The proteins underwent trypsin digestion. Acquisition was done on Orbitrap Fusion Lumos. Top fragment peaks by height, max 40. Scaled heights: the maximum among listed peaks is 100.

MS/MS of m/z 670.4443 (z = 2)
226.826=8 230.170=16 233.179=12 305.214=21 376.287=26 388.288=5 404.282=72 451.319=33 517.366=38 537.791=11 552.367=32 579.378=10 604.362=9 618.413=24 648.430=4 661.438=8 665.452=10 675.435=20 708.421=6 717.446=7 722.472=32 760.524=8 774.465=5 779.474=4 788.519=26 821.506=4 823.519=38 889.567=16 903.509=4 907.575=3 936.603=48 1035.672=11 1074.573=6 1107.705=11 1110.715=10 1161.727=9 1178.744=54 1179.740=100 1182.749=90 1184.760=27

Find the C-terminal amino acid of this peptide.
The residue is lysine (K).

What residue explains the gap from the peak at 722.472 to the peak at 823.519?
The interval measures 101.047 and matches threonine (T), residue mass 101.048.

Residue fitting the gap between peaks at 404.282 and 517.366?
Observed 113.084, residue mass 113.084, matched to leucine or isoleucine (L/I).

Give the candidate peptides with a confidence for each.
(tmtpro)-VLTGLTK(tmtpro)
Reliability: 0.99
Also possible: none

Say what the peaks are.
451.319 y1
552.367 y2
665.452 y3
722.472 y4
823.519 y5
936.603 y6
404.282 b1
517.366 b2
618.413 b3
675.435 b4
788.519 b5
889.567 b6
648.430 y3-NH3
376.287 a1
760.524 a5
661.438 precursor-H2O²⁺
305.214 tag ion

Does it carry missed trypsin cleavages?
The peptide contains none.

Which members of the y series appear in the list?
y1, y2, y3, y4, y5 and y6.

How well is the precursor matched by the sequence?
The m/z calculates to 670.4439, so the error is +0.6 ppm.

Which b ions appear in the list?
b1, b2, b3, b4, b5 and b6.